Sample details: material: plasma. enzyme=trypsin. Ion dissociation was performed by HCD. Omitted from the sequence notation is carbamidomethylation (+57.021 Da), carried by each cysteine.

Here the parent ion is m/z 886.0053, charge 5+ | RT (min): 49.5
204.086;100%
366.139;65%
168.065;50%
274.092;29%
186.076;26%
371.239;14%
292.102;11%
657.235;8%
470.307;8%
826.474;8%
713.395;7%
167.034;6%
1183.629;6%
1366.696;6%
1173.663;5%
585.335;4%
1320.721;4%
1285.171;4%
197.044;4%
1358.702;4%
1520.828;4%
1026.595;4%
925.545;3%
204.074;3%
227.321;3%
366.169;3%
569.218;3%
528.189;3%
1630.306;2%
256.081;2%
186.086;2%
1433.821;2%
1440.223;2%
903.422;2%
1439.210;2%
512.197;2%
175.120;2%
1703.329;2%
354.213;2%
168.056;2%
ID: VSN[+2262.8143]QTLSLFFTVLQDVPVR, high
Elemental formula: C186H301N31O91 | Calculated mass: 4424.9879 Da | Error: +0.5 ppm | Intensity explained: 89% | Bonds covered: 12 of 18 | Neutral mass: 4424.990 Da
Explained peaks: 168.065 HexNAc-2H2O oxonium, 175.120 y(1)+, 186.076 HexNAc-H2O oxonium, 204.086 HexNAc oxonium, 274.092 NeuAc-H2O oxonium, 292.102 NeuAc oxonium, 354.213 y(3)-NH3+, 366.139 HexHexNAc oxonium, 371.239 y(3)+, 470.307 y(4)+, 512.197 HexHexNAcFuc oxonium, 528.189 Hex2HexNAc oxonium, 585.335 y(5)+, 657.235 HexHexNAcNeuAc oxonium, 713.395 y(6)+, 826.474 y(7)+, 925.545 y(8)+, 1026.595 y(9)+, 1173.663 y(10)+, 1183.629 Y1++, 1285.171 Y2++, 1320.721 y(11)+, 1433.821 y(12)+, 1520.828 y(13)+